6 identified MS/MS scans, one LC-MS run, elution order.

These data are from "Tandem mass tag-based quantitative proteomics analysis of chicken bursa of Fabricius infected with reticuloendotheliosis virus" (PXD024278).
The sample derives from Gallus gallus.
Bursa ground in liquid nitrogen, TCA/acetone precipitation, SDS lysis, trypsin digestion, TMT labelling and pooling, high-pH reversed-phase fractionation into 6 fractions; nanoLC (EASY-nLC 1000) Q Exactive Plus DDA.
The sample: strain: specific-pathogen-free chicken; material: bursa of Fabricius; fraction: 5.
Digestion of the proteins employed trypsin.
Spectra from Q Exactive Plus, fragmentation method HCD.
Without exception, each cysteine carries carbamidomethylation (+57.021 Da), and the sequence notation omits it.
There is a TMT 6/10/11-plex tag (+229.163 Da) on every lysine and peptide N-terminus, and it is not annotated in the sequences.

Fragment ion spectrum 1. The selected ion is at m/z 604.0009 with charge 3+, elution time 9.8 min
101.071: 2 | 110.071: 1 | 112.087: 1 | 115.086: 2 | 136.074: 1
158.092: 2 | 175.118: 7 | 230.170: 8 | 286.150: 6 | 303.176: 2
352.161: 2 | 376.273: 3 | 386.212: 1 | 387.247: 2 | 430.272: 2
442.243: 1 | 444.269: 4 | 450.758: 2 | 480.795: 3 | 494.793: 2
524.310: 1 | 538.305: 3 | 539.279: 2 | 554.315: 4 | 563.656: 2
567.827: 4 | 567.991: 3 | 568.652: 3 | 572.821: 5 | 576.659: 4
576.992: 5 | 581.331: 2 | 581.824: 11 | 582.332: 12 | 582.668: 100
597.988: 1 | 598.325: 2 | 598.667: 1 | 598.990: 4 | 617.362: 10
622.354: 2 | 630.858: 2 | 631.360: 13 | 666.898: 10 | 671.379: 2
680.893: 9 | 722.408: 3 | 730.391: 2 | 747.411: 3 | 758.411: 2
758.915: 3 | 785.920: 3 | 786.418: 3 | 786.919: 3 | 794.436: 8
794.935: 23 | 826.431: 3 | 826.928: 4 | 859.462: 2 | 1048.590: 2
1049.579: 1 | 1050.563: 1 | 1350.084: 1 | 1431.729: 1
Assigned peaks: 101.071 -> immonium Q | 112.087 -> immonium R-NH3 | 158.092 -> y1-NH3 | 175.118 -> y1 | 230.170 -> intact tag | 286.150 -> y2-NH3 | 303.176 -> y2 | 386.212 -> y3-CH4SO | 387.247 -> b3 2+ | 444.269 -> b4 2+ | 494.793 -> b5 2+ | 538.305 -> b6 2+ | 572.821 -> b7-H2O 2+ | 581.824 -> b7 2+ | 582.668 -> parent-CH4SO 3+ | 598.325 -> parent-NH3 3+ | 622.354 -> b8-H2O 2+ | 631.360 -> b8 2+ | 671.379 -> y6-CH4SO | 680.893 -> b9 2+ | 758.411 -> y7-CH4SO | 859.462 -> y8-CH4SO
Top candidate: GKENTSSVVM[+15.9949]QR
Reliability: 0.99
Other possibilities: n/a
Elemental formula: C69[13C]8H134N20[15N]2O25S
Backbone bonds with an ion: 9 of 11
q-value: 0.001
Measured neutral mass: 1808.981 Da
Residues whose order the peaks leave open: G1-E3

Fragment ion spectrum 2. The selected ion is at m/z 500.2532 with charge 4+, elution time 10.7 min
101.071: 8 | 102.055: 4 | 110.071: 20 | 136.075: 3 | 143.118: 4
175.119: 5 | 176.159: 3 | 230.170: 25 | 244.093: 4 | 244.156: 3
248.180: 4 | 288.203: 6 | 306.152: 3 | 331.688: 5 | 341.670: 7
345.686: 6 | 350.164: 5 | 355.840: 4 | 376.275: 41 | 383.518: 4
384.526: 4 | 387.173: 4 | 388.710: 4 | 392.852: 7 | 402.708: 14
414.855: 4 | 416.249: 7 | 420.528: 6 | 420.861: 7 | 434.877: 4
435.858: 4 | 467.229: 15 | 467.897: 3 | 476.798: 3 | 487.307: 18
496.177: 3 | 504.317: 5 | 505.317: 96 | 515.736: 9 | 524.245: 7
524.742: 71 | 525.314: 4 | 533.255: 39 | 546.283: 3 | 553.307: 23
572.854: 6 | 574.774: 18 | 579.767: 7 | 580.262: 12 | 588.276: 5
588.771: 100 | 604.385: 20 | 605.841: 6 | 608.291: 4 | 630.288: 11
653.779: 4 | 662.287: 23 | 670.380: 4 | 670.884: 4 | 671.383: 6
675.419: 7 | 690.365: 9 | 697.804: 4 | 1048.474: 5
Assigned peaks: 101.071 -> immonium Q | 102.055 -> immonium E | 110.071 -> immonium H | 230.170 -> intact tag | 244.093 -> internal-NE | 244.156 -> y2-H2O 2+ | 345.686 -> b3 2+ | 350.164 -> b6 3+ | 376.275 -> y1 | 392.852 -> b7 3+ | 402.708 -> b4 2+ | 416.249 -> b1 | 467.229 -> b5 2+ | 487.307 -> y2-H2O | 496.177 -> internal-HNED | 505.317 -> y2 | 515.736 -> b6-H2O 2+ | 524.742 -> b6 2+ | 525.314 -> a2 | 553.307 -> b2 | 579.767 -> b7-H2O 2+ | 580.262 -> b7-NH3 2+ | 588.771 -> b7 2+ | 604.385 -> y3 | 653.779 -> b8-NH3 2+ | 662.287 -> b8 2+ | 675.419 -> y4 | 690.365 -> b3 | 697.804 -> b9 2+ | 1048.474 -> b6
Top candidate: WHHNEDQM[+15.9949]AVEK
Reliability: 0.99
Other possibilities: n/a
Elemental formula: C81[13C]8H134N22[15N]2O26S
Backbone bonds with an ion: 11 of 11
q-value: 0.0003
Measured neutral mass: 1996.984 Da
Residues whose order the peaks leave open: none

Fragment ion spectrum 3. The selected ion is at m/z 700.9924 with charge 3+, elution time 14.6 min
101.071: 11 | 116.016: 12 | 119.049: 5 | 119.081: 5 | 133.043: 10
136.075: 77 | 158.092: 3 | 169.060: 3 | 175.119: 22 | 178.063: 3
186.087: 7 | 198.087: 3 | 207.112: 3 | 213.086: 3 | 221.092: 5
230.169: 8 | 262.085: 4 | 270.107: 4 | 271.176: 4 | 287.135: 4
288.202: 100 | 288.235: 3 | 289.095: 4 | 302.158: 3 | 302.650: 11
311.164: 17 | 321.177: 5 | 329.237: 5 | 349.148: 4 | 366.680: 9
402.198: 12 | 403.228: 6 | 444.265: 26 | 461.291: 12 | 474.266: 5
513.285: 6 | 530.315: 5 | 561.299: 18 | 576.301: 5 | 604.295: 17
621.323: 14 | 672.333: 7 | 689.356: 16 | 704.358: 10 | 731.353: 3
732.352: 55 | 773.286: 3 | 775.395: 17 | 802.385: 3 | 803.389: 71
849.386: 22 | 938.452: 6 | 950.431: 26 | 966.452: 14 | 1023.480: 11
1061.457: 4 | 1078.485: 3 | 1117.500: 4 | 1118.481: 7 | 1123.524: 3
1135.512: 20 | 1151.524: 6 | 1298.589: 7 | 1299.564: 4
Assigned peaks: 101.071 -> immonium Q | 133.043 -> immonium C(cam) | 136.075 -> immonium Y | 158.092 -> y1-NH3 | 175.119 -> y1 | 186.087 -> internal-GQ | 221.092 -> internal-YG | 230.169 -> intact tag | 262.085 -> internal-TC | 271.176 -> y2-NH3 | 287.135 -> internal-GQT | 288.202 -> y2 | 289.095 -> internal-CQ | 329.237 -> b1 | 349.148 -> internal-YGQ | 403.228 -> y3 | 444.265 -> b2 | 474.266 -> y4 | 561.299 -> y5 | 576.301 -> a3 | 604.295 -> b3 | 672.333 -> y6-NH3 | 689.356 -> y6 | 704.358 -> a4 | 732.352 -> b4 | 775.395 -> a5 | 803.389 -> b5 | 849.386 -> y7 | 938.452 -> a6 | 950.431 -> y8 | 966.452 -> b6 | 1023.480 -> b7 | 1061.457 -> y9-NH3 | 1078.485 -> y9 | 1117.500 -> y10-H2O | 1118.481 -> y10-NH3 | 1135.512 -> y10 | 1151.524 -> b8
Top candidate: VDCQAYGQTCQSADIR
Reliability: 0.99
Other possibilities: n/a
Elemental formula: C82[13C]4H138N25[15N]O31S2
Backbone bonds with an ion: 15 of 15
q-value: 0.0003
Measured neutral mass: 2099.955 Da
Residues whose order the peaks leave open: none

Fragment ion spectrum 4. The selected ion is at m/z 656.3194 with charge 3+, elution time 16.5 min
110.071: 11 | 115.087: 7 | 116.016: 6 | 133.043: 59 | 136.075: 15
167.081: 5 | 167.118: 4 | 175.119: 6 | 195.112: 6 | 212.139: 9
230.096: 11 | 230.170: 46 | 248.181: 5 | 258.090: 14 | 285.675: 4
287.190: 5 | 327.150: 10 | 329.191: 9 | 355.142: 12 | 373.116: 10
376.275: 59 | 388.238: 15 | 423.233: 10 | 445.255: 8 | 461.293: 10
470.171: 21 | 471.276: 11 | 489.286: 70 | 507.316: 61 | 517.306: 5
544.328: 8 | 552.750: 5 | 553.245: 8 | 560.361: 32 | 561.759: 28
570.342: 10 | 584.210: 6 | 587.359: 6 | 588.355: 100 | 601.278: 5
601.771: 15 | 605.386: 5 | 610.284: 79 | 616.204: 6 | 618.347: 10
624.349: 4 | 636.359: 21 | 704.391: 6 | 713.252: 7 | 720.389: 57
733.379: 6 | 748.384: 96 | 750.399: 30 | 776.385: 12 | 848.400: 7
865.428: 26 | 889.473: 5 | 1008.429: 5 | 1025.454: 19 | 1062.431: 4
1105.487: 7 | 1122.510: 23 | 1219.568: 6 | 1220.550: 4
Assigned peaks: 133.043 -> immonium C(cam) | 167.118 -> internal-PP-CO | 195.112 -> internal-PP | 230.096 -> internal-CP-CO | 230.170 -> intact tag | 258.090 -> internal-CP | 287.190 -> b1 | 355.142 -> internal-CPP | 373.116 -> internal-PCD | 376.275 -> y1 | 388.238 -> b2 | 461.293 -> a3 | 470.171 -> internal-PPCD | 471.276 -> b3-H2O | 489.286 -> b3 | 507.316 -> y2 | 552.750 -> y7-H2O 2+ | 553.245 -> y7-NH3 2+ | 560.361 -> a4 | 561.759 -> y7 2+ | 570.342 -> b4-H2O | 584.210 -> internal-PPCDN | 588.355 -> b4 | 601.278 -> y8-H2O 2+ | 601.771 -> y8-NH3 2+ | 610.284 -> y8 2+ | 616.204 -> internal-PCDNE | 618.347 -> y3-H2O | 636.359 -> y3 | 713.252 -> internal-PPCDNE | 720.389 -> a5 | 733.379 -> y4-NH3 | 748.384 -> b5 | 750.399 -> y4 | 848.400 -> y5-NH3 | 865.428 -> y5 | 1008.429 -> y6-NH3 | 1025.454 -> y6 | 1105.487 -> y7-NH3 | 1122.510 -> y7 | 1219.568 -> y8
Top candidate: GTTVCPPCDNEMK
Reliability: 0.99
Other possibilities: n/a
Elemental formula: C75[13C]8H137N19[15N]2O27S3
Backbone bonds with an ion: 12 of 12
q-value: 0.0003
Measured neutral mass: 1965.936 Da
Residues whose order the peaks leave open: none

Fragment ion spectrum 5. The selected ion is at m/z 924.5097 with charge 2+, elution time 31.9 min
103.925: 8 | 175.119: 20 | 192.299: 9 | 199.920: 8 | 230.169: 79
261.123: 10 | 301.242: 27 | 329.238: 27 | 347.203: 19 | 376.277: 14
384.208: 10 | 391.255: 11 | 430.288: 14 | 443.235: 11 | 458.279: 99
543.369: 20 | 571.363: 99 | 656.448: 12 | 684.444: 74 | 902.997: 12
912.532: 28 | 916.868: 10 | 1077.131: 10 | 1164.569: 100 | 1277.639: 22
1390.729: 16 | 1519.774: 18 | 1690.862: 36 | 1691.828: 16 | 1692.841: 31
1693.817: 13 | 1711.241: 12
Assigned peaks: 175.119 -> y1 | 230.169 -> intact tag | 261.123 -> internal-PY | 301.242 -> a1 | 329.238 -> b1 | 347.203 -> y3 | 430.288 -> a2 | 458.279 -> b2 | 543.369 -> a3 | 571.363 -> b3 | 656.448 -> a4 | 684.444 -> b4 | 912.532 -> b6 | 1164.569 -> y10 | 1277.639 -> y11 | 1390.729 -> y12 | 1519.774 -> y13
Top candidate: VEIIPMPYVTEATR
Reliability: 0.99
Other possibilities: n/a
Elemental formula: C81[13C]4H139N18[15N]O24S
Backbone bonds with an ion: 7 of 13
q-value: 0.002
Measured neutral mass: 1847.005 Da
Residues whose order the peaks leave open: P5-M6, P7-E11, A12-T13

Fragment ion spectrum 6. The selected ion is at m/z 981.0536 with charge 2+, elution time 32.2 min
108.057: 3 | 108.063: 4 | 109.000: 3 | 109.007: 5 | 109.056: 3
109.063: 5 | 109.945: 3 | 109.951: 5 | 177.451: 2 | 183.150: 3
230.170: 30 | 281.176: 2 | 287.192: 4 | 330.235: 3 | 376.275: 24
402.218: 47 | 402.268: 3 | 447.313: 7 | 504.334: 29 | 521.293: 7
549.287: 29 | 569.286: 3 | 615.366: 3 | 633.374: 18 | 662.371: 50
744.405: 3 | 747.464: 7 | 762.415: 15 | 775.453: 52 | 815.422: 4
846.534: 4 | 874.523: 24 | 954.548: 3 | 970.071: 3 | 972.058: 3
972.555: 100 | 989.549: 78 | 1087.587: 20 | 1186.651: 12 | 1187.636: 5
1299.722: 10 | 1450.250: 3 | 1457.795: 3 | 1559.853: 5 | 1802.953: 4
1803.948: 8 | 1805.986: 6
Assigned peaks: 230.170 -> intact tag | 287.192 -> b1 | 376.275 -> y1 | 402.218 -> b2 | 447.313 -> y2 | 504.334 -> y3 | 521.293 -> a3 | 549.287 -> b3 | 615.366 -> y4-H2O | 633.374 -> y4 | 662.371 -> b4 | 744.405 -> y5-H2O | 747.464 -> a5 | 762.415 -> y5 | 775.453 -> b5 | 846.534 -> a6 | 874.523 -> b6 | 954.548 -> y7-H2O | 972.555 -> y7 | 989.549 -> b7 | 1087.587 -> y8 | 1186.651 -> y9
Top candidate: GDFLLVDPIEEGAK
Reliability: 0.99
Other possibilities: n/a
Elemental formula: C84[13C]8H147N17[15N]2O27
Backbone bonds with an ion: 12 of 13
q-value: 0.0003
Measured neutral mass: 1960.093 Da
Residues whose order the peaks leave open: P8-I9